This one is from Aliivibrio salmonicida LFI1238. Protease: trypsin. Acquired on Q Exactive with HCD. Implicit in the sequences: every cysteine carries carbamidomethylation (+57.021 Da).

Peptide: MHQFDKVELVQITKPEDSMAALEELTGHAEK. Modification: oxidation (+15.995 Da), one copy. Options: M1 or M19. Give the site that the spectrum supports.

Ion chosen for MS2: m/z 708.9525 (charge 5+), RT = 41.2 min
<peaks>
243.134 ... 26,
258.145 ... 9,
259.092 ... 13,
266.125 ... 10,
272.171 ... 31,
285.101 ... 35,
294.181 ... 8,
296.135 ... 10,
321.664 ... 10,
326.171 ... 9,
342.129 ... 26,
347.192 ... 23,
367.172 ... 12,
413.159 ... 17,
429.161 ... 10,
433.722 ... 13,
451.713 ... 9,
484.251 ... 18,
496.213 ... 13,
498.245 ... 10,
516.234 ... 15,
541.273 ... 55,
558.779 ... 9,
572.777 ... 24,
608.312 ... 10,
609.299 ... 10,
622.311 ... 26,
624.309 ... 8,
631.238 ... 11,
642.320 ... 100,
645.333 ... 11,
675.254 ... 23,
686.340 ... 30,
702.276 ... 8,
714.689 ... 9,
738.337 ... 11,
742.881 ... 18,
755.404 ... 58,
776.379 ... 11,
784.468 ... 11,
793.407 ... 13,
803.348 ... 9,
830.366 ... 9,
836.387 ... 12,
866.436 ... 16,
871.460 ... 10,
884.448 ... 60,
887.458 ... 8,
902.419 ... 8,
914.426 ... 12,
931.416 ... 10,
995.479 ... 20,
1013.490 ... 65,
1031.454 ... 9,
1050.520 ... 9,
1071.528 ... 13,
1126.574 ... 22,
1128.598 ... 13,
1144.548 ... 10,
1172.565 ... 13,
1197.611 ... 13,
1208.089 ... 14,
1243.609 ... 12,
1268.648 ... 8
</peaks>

Site: M1. Peptide: M[Oxidation]HQFDKVELVQITKPEDSMAALEELTGHAEK. Compatible with b_2 at 285.101, b_10(2+) at 622.311 and b_11(2+) at 686.340: M1. Not compatible: M19.

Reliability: 0.99
Fragment assignments: {"y_3": 347.192, "y_4": 484.251, "y_5": 541.273, "y_6": 642.320, "y_6(2+)": 321.664, "y_7": 755.404, "y_8": 884.448, "y_9": 1013.490, "y_10": 1126.574, "y_11": 1197.611, "y_12": 1268.648, "y_17(2+)": 914.426, "b_2": 285.101, "b_3": 413.159, "b_5": 675.254, "b_6": 803.348, "b_7": 902.419, "b_7(2+)": 451.713, "b_8": 1031.454, "b_8(2+)": 516.234, "b_9": 1144.548, "b_9(2+)": 572.777, "b_10": 1243.609, "b_10(2+)": 622.311, "b_11(2+)": 686.340, "b_12(2+)": 742.881, "b_13(2+)": 793.407, "b_18(2+)": 1071.528, "b_18(3+)": 714.689, "b_20(2+)": 1172.565, "b_21(2+)": 1208.089, "y_2-H2O": 258.145, "y_6-H2O": 624.309, "y_8-H2O": 866.436, "y_8-H2O(2+)": 433.722, "y_9-H2O": 995.479, "y_9-H2O(2+)": 498.245, "int(EL)": 243.134, "int(EE)": 259.092, "int(HQ)": 266.125, "int(TGH)": 296.135, "int(PED)": 342.129, "int(TGHA)": 367.172, "int(PEDS)": 429.161, "int(PEDSMA)": 631.238}